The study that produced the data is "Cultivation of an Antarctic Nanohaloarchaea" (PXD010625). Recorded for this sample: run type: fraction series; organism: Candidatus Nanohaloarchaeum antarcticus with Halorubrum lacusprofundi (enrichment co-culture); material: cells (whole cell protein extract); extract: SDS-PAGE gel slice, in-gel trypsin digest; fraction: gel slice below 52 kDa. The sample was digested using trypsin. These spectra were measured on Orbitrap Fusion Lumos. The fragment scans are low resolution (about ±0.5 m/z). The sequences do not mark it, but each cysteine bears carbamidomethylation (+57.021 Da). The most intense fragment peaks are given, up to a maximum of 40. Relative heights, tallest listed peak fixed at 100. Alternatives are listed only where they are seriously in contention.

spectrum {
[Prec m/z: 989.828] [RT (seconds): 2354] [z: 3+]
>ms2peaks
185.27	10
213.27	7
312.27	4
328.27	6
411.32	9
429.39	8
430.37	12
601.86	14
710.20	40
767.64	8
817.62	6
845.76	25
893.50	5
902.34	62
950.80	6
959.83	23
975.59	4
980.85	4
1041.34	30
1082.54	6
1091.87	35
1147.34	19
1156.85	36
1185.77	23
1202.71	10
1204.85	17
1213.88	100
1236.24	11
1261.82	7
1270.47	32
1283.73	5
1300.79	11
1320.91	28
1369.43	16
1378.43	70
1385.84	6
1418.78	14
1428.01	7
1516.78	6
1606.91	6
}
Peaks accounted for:
- y3, 430.37
- y11, 1202.71
- y13, 1418.78
- y13(2+), 710.20
- y14(2+), 767.64
- y16(2+), 845.76
- y17(2+), 902.34
- y18(2+), 959.83
- y19(2+), 1041.34
- y20(2+), 1091.87
- y22(2+), 1213.88
- y23(2+), 1270.47
- y24(2+), 1320.91
- y25(2+), 1378.43
- y26(2+), 1428.01
- b2, 213.27
- b3, 328.27
- b4, 429.39
- y9-NH3, 975.59
- y11-NH3, 1185.77
- y14-NH3, 1516.78
- y18-H2O(2+), 950.80
- y20-H2O(2+), 1082.54
- y21-H2O(2+), 1147.34
- y22-H2O(2+), 1204.85
- y25-H2O(2+), 1369.43
- b4-H2O, 411.32
- a2, 185.27
- y17(3+) or y11(2+), 601.86
Proposed sequence: LVDTIDETYDLGVDSEPLASFAADVRR
Probability: 99%
Formula: C129H203N33O47
Calculated monoisotopic mass: 2966.4509 Da
Explained intensity: 86%
Backbone bonds with an ion: 14 of 26
Observed mass: 2966.462 Da